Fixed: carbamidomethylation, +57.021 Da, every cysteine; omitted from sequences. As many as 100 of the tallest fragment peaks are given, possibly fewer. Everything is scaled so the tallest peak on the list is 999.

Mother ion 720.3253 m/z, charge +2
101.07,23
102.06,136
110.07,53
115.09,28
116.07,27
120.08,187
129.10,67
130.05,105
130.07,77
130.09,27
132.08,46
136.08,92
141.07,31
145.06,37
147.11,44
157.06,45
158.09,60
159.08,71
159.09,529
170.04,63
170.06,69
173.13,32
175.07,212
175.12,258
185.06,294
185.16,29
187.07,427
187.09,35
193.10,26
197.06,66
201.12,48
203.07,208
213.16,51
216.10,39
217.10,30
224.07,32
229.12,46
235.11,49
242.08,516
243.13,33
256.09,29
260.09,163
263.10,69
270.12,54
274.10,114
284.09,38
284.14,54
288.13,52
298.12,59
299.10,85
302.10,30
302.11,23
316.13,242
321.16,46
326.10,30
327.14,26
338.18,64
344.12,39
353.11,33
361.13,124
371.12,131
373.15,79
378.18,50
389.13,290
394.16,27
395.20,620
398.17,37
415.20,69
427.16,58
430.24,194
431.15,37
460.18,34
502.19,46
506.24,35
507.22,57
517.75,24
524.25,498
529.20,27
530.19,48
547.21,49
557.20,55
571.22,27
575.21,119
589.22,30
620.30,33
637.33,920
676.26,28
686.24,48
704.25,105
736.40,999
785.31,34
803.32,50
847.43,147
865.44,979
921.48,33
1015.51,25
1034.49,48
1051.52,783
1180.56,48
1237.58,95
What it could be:
* DSGEWEVIEGYR (prob. 0.99)
Modified residues: none
Formula: C63H90N16O23
Monoisotopic mass: 1438.6365 Da
Precursor error: -0.3 ppm
Explained intensity: 82%
Residues the ladder does not order: D1-S2
Peaks accounted for: 175.12 y1; 338.18 y2; 395.20 y3; 524.25 y4; 637.33 y5; 736.40 y6; 865.44 y7; 1051.52 y8; 1180.56 y9; 1237.58 y10; 203.07 b2; 260.09 b3; 389.13 b4; 575.21 b5; 704.25 b6; 803.32 b7; 158.09 y1-NH3; 321.16 y2-NH3; 378.18 y3-NH3; 506.24 y4-H2O; 507.22 y4-NH3; 620.30 y5-NH3; 847.43 y7-H2O; 1034.49 y8-NH3; 517.75 y8-NH3 2+; 185.06 b2-H2O; 242.08 b3-H2O; 371.12 b4-H2O; 557.20 b5-H2O; 686.24 b6-H2O; 785.31 b7-H2O; 175.07 a2; 361.13 a4; 547.21 a5; 676.26 a6; 145.06 int(SG); 159.08 int(GE-CO); 185.16 int(VI-CO); 187.07 int(GE); 201.12 int(EV-CO); 213.16 int(VI); 229.12 int(EV); 243.13 int(IE); 256.09 int(SGE-H2O); 274.10 int(SGE); 288.13 int(EW-CO); 298.12 int(EW-H2O); 316.13 int(EW); 373.15 int(GEW); 415.20 int(WEV); 460.18 int(SGEW); 502.19 int(GEWE); 102.06 imm. E; 136.08 imm. Y; 159.09 imm. W

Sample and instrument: In terms of species, the sample is from Dicentrarchus labrax. Conditions of this sample: material: liver; time: 85 days of feeding. enzyme=trypsin. Spectrometer: Q Exactive.